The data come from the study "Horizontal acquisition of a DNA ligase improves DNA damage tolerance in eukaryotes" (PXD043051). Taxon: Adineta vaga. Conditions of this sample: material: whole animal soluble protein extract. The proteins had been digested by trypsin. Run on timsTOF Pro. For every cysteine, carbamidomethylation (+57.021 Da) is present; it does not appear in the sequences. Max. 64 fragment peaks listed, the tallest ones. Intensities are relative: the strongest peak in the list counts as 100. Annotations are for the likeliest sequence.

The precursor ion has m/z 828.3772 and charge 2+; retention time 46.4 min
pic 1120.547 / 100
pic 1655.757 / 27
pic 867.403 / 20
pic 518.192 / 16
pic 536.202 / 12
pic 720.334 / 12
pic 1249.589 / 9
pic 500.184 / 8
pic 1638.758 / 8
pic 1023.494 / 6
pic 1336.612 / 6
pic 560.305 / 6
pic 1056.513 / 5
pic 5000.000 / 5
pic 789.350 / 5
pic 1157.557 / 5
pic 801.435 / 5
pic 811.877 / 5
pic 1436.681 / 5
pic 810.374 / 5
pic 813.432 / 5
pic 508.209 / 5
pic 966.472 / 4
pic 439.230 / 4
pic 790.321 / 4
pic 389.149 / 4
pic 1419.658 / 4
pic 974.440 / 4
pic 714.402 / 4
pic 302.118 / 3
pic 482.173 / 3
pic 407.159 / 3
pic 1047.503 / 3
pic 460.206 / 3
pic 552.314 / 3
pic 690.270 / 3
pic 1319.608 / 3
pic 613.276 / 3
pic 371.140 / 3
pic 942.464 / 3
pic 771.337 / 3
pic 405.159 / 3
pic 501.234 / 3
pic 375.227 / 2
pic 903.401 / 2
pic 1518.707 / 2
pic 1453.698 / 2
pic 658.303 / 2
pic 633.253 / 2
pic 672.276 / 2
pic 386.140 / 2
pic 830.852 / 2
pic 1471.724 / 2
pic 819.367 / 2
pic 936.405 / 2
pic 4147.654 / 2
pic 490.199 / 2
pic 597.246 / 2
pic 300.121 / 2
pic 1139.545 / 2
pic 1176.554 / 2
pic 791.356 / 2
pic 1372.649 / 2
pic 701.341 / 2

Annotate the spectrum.
560.305 is y6; 720.334 is y7; 867.403 is y8; 966.472 is y9; 1023.494 is y10; 1120.547 is y11; 1249.589 is y12; 1336.612 is y13; 407.159 is b4; 536.202 is b5; 633.253 is b6; 690.270 is b7; 789.350 is b8; 936.405 is b9; 1419.658 is y14-18; 302.118 is b3-18; 389.149 is b4-18; 518.192 is b5-18; 771.337 is b8-18; 508.209 is a5; 819.367 is p-18^2; 405.159 is internal STSE

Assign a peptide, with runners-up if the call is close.
* MSTSEPGVFCGGDLAK, 99%

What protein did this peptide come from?
Dihydropyrimidine dehydrogenase [NADP(+)] (B2ZF83), residues 480 to 495 (not unique: other genes encoding it, 8).

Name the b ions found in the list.
b4, b5, b6, b7, b8 and b9.